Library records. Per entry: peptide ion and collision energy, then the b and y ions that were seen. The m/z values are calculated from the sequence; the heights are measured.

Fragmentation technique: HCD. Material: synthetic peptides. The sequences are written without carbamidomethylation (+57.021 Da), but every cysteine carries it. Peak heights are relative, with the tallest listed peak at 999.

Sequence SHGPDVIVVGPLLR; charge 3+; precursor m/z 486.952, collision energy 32
175.119 <108> "y1",
225.098 <70> "b2",
247.603 <3> "b5(2+)",
249.674 <157> "y4(2+)",
278.184 <36> "y5(2+)",
282.120 <37> "b3",
288.203 <44> "y2",
297.138 <16> "b6(2+)",
327.719 <13> "y6(2+)",
353.680 <54> "b7(2+)",
377.253 <3> "y7(2+)",
401.287 <69> "y3",
403.214 <32> "b8(2+)",
452.748 <2> "b9(2+)",
494.199 <91> "b5",
498.340 <421> "y4",
555.361 <999> "y5",
593.268 <661> "b6",
654.430 <691> "y6",
706.352 <583> "b7",
753.498 <272> "y7",
805.420 <217> "b8",
866.582 <12> "y8",
904.489 <6> "b9",
961.510 <3> "b10"

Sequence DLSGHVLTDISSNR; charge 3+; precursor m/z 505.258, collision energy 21
175.119 <5> "y1",
188.601 <3> "y3(2+)",
229.118 <232> "b2",
232.117 <65> "y4(2+)",
288.659 <101> "y5(2+)",
289.162 <44> "y2",
305.153 <6> "b6(2+)",
316.150 <24> "b3",
346.172 <26> "y6(2+)",
361.695 <24> "b7(2+)",
376.194 <194> "y3",
396.696 <48> "y7(2+)",
412.219 <47> "b8(2+)",
453.238 <5> "y8(2+)",
463.226 <999> "y4",
469.733 <179> "b9(2+)",
510.231 <9> "b5",
526.275 <76> "b10(2+)",
569.791 <68> "b11(2+)",
571.302 <30> "y10(2+)",
576.310 <143> "y5",
599.812 <52> "y11(2+)",
609.299 <45> "b6",
613.307 <4> "b12(2+)",
643.328 <961> "y12(2+)",
691.337 <117> "y6",
699.870 <5> "y13(2+)",
722.383 <91> "b7",
792.385 <65> "y7",
823.431 <65> "b8",
905.469 <27> "y8",
938.458 <441> "b9",
1004.537 <11> "y9",
1051.542 <34> "b10"

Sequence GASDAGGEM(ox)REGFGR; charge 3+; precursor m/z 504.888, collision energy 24
129.066 <167> "b2",
175.119 <21> "y1",
216.098 <86> "b3",
331.125 <65> "b4",
402.162 <51> "b5",
434.708 <77> "y7(2+)",
436.230 <40> "y4",
527.740 <245> "y9(2+)",
556.251 <999> "y10(2+)",
591.770 <752> "y11(2+)",
649.283 <455> "y12(2+)",
692.799 <621> "y13(2+)"

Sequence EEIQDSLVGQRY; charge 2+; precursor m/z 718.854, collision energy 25
182.081 <12> "y1",
259.092 <531> "b2",
338.182 <164> "y2",
372.177 <132> "b3",
466.241 <77> "y3",
500.235 <44> "b4",
523.262 <999> "y4",
533.270 <98> "y9(2+)",
589.812 <156> "y10(2+)",
615.262 <42> "b5",
622.331 <427> "y5",
628.318 <25> "b11(2+)",
654.333 <4> "y11(2+)",
702.294 <34> "b6",
735.415 <134> "y6",
815.378 <30> "b7",
822.447 <220> "y7",
914.447 <33> "b8",
937.474 <339> "y8",
971.468 <3> "b9",
1065.532 <263> "y9",
1099.527 <3> "b10",
1178.616 <82> "y10",
1255.628 <2> "b11",
1307.659 <2> "y11"

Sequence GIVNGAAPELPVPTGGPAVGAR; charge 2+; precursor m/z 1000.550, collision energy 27
171.113 <30> "b2",
175.119 <24> "y1",
246.156 <10> "y2",
270.181 <28> "b3",
303.178 <111> "y3",
384.224 <22> "b4",
402.246 <18> "y4",
441.246 <18> "b5",
512.283 <59> "b6",
539.804 <20> "y12(2+)",
570.336 <34> "y6",
583.320 <228> "b7",
596.346 <22> "y13(2+)",
627.357 <27> "y7",
680.373 <13> "b8",
684.379 <43> "y8",
709.394 <170> "y15(2+)",
744.912 <120> "y16(2+)",
780.431 <8> "y17(2+)",
785.426 <12> "y9",
808.941 <6> "y18(2+)",
809.415 <47> "b9",
865.963 <17> "y19(2+)",
882.479 <467> "y10",
915.497 <8> "y20(2+)",
922.499 <134> "b10",
981.548 <21> "y11",
1019.552 <5> "b11",
1078.600 <696> "y12",
1118.620 <57> "b12",
1191.684 <93> "y13",
1316.721 <5> "b14",
1320.727 <28> "y14",
1373.742 <4> "b15",
1417.780 <999> "y15",
1430.764 <4> "b16",
1488.817 <160> "y16",
1559.854 <24> "y17",
1616.875 <30> "y18",
1697.922 <10> "b19",
1730.918 <11> "y19"

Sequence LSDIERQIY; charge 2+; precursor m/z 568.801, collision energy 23
182.081 <747> "y1",
201.123 <538> "b2",
295.165 <197> "y2",
316.150 <350> "b3",
357.693 <4> "b6(2+)",
411.229 <15> "y6(2+)",
421.722 <840> "b7(2+)",
423.224 <30> "y3",
429.234 <122> "b4",
468.743 <36> "y7(2+)",
478.264 <872> "b8(2+)",
512.259 <47> "y8(2+)",
558.277 <62> "b5",
579.325 <236> "y4",
708.367 <650> "y5",
714.378 <107> "b6",
821.452 <280> "y6",
842.437 <999> "b7",
936.479 <873> "y7",
955.521 <819> "b8",
1023.511 <539> "y8"